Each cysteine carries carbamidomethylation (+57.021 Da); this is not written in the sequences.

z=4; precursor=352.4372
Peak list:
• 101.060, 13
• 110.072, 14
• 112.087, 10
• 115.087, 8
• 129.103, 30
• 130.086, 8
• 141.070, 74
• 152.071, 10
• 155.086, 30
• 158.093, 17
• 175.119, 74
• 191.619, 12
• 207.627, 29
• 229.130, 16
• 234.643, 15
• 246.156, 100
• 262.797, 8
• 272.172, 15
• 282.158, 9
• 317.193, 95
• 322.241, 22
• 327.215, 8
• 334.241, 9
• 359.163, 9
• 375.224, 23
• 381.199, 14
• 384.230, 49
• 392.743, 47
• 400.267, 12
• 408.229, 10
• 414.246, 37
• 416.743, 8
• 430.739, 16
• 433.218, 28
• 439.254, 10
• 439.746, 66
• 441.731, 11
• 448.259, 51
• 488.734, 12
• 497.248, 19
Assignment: unidentified
Measured neutral mass: 1405.720 Da

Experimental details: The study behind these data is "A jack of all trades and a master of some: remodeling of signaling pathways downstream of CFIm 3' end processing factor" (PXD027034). The analysed material came from Homo sapiens. Acquisition was done on Q Exactive HF.